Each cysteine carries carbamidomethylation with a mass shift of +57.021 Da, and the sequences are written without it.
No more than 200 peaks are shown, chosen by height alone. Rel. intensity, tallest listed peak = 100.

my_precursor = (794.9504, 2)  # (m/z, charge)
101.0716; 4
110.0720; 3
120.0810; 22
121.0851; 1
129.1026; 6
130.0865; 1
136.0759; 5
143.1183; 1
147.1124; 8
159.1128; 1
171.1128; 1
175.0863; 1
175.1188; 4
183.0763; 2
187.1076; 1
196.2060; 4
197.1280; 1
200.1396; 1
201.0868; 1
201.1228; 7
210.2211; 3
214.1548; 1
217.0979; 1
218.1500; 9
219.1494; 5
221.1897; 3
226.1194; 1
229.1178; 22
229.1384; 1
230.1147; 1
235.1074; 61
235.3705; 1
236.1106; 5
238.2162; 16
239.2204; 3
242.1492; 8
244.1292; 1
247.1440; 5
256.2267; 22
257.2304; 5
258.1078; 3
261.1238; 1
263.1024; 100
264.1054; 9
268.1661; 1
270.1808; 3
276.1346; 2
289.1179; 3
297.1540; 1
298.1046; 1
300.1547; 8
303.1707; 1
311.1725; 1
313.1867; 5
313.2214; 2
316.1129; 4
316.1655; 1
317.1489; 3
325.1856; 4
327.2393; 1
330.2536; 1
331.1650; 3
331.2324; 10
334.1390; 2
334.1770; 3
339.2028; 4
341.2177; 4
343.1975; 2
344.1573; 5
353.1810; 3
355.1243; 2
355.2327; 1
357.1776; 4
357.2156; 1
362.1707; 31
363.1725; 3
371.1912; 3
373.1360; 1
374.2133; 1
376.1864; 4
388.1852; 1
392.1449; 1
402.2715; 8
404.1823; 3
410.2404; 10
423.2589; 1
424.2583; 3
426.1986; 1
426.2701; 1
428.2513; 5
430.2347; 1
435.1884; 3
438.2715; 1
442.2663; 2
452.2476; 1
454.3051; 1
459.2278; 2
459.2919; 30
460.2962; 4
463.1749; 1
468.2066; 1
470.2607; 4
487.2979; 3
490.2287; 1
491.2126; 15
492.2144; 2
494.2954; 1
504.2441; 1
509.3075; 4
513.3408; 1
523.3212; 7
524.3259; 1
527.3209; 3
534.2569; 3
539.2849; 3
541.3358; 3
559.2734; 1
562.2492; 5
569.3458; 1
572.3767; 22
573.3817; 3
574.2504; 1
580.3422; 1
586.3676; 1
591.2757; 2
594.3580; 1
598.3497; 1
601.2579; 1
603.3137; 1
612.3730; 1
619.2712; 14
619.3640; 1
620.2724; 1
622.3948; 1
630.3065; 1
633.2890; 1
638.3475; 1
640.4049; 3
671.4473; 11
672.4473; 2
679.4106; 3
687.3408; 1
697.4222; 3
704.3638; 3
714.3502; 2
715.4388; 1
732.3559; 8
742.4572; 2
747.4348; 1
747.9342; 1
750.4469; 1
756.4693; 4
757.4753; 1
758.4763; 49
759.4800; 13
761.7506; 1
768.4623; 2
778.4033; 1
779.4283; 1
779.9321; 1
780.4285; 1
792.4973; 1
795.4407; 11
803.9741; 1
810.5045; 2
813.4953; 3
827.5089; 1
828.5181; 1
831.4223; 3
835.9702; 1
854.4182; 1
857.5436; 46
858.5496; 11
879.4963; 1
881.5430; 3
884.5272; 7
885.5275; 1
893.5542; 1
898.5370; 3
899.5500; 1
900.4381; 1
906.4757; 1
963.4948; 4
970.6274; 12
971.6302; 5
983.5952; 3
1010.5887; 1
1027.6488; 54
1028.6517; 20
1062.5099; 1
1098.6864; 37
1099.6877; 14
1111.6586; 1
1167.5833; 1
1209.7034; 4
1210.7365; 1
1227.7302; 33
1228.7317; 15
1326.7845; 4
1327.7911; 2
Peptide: DFVEAGLVSVLGALAK, firm
Formula: C73H121N17O22; Theoretical neutral mass: 1587.8872 Da; Bonds covered: 14 of 15; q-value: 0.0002; Precursor neutral mass: 1587.886 Da; Stretches of unproven order: D1-F2
Fragment assignments: 147.11 (y1), 218.15 (y2), 331.23 (y3), 402.27 (y4), 459.29 (y5), 572.38 (y6), 671.45 (y7), 758.48 (y8), 857.54 (y9), 970.63 (y10), 1027.65 (y11), 1098.69 (y12), 1227.73 (y13), 263.10 (b2), 362.17 (b3), 491.21 (b4), 562.25 (b5), 619.27 (b6), 732.36 (b7), 831.42 (b8), 129.10 (y1-H2O), 130.09 (y1-NH3), 200.14 (y2-H2O), 201.12 (y2-NH3), 313.22 (y3-H2O), 442.27 (y5-NH3), 541.34 (y12-NH3++), 344.16 (b3-H2O), 601.26 (b6-H2O), 714.35 (b7-H2O), 900.44 (b9-H2O), 235.11 (a2), 334.18 (a3), 534.26 (a5), 591.28 (a6), 704.36 (a7), 143.12 (internal GL-CO), 159.11 (internal VS-CO), 171.11 (internal GL), 183.08 (internal EA-H2O), 187.11 (internal VS), 201.09 (internal EA), 219.15 (internal FV-CO), 229.12 (internal VE), 242.15 (internal AGL), 247.14 (internal FV), 258.11 (internal EAG), 270.18 (internal GLV), 300.15 (internal VEA), 313.19 (internal GALA), 341.22 (internal AGLV), 355.23 (internal LGAL), 357.18 (internal VEAG), 357.22 (internal GLVS), 371.19 (internal EAGL), 376.19 (internal FVE), 120.08 (imm F), 121.09 (imm F M+1), 236.11 (a2 M+1), 264.11 (b2 M+1), 363.17 (b3 M+1), 460.30 (y5 M+1), 492.21 (b4 M+1), 573.38 (y6 M+1), 620.27 (b6 M+1), 672.45 (y7 M+1), 759.48 (y8 M+1), 858.55 (y9 M+1), 971.63 (y10 M+1), 1028.65 (y11 M+1), 1099.69 (y12 M+1), 1228.73 (y13 M+1)

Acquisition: The sample analysed here came from Aedes aegypti aegypti. Recorded for this sample: material: eggshell from mature ovarian follicles; extract: 6 M guanidine hydrochloride extraction, gel band; time: 4 days after blood meal. The protease here was trypsin. Measurements were performed with Q Exactive Plus as the instrument.